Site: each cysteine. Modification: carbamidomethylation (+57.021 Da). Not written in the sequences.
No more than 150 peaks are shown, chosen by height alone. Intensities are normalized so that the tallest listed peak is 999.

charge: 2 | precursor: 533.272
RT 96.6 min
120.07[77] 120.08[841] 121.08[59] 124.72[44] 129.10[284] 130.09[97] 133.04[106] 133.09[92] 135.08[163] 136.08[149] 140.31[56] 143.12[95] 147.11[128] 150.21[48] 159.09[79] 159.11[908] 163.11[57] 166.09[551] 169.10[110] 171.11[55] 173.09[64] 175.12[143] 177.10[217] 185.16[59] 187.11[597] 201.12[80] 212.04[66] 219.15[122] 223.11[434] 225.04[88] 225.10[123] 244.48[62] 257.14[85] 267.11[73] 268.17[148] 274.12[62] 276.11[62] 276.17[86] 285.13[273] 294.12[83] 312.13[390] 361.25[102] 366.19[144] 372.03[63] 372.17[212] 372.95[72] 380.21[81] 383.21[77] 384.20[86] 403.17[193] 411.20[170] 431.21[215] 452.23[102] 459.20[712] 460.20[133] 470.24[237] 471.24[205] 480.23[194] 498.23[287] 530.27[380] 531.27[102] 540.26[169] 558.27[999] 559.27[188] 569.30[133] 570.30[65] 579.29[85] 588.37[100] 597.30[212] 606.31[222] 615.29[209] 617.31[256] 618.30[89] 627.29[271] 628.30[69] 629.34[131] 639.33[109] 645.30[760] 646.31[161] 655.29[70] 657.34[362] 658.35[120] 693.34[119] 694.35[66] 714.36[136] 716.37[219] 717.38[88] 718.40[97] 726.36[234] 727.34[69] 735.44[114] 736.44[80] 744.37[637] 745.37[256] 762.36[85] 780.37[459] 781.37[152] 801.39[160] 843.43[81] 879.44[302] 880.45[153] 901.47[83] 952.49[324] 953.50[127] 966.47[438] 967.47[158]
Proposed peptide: VSVSSHFVGF
How sure: confident
Runners-up: nothing close
Chemical formula: C50H72N12O14; Cleavages seen: 9 of 9; Source protein: Squalene monooxygenase (SQLE, Q14534); Location: 300-309; Organism: Homo sapiens; Neutral mass: 1064.529 Da; Residues whose order the peaks leave open: none
Marked peaks: 159.11: a_2; 120.08: Imm-F; 459.20: internal-SSHF; 744.37: b_7; 187.11: b_2; 166.09: y_1; 780.37: y_7; 966.47: y_9; 223.11: y_2; 312.13: internal-SSH; 879.44: y_8; 745.37: b_7 M+1; 726.36: b_7-H2O; 606.31: y_5; 716.37: a_7; 372.17: internal-SHF; 597.30: b_6; 471.24: internal-SHFV; 411.20: internal-VSSH; 967.47: y_9 M+1; 880.45: y_8 M+1; 781.37: y_7 M+1; 268.17: b_3-H2O; 569.30: a_6; 460.20: internal-SSHF M+1; 693.34: y_6; 169.10: b_2-H2O; 384.20: internal-HFV; 762.36: y_7-H2O; 579.29: b_6-H2O; 294.12: internal-SSH-H2O; 843.43: b_8; 570.30: a_6 M+1; 121.08: Imm-F M+1

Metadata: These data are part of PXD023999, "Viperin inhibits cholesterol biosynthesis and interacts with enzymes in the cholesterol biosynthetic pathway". Sample origin: Homo sapiens. The study asks how the antiviral protein viperin affects cholesterol biosynthesis and which proteins it binds. FLAG-tagged viperin or empty vector was expressed in HEK293T cells, and anti-FLAG immunoprecipitates were analysed by label-free proteomics in triplicate to define the viperin interactome. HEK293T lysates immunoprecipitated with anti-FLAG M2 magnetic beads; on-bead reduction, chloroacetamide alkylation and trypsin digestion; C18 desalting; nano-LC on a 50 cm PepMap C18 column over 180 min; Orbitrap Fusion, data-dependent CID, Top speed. Recorded for this sample: strain: HEK293T; material: cells; genotype: 3x-FLAG-viperin overexpression; treatment: anti-FLAG pull-down; extract: anti-FLAG immunoprecipitation. Proteolysis: trypsin. Instrument = Orbitrap Fusion; fragmentation = HCD.